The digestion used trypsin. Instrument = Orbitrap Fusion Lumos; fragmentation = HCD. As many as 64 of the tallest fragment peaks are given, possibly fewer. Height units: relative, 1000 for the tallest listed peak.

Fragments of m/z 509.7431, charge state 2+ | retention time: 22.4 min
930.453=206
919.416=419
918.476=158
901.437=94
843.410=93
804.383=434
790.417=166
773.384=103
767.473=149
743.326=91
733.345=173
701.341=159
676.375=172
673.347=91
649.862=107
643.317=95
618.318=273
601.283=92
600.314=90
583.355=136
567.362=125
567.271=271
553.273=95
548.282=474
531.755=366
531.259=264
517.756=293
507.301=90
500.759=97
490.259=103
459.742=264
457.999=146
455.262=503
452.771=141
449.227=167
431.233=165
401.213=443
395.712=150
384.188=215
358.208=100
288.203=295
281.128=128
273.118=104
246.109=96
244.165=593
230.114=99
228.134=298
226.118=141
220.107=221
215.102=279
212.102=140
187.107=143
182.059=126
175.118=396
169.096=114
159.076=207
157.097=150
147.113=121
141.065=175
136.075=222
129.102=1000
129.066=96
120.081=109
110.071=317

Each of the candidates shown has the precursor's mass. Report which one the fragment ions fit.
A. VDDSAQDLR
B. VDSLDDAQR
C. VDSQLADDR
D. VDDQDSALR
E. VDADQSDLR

E; VDADQSDLR. b and y ions matched to peaks: 5 for A, 4 for B, 4 for C, 5 for D and 8 for E.

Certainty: very strong, 99%
Annotated peaks: [(175.118, "y1"), (288.203, "y2"), (490.259, "y4"), (618.318, "y5"), (733.345, "y6"), (804.383, "y7"), (919.416, "y8"), (215.102, "b2"), (600.314, "y5-18"), (187.107, "a2")]
Apparently also in the isolation window: VGANKFPER, 2+, precursor 509.28. Ions: b2 157.097, b3 228.134, y3 401.213, y4 548.282, y5 676.375, y6 790.417, y8 918.476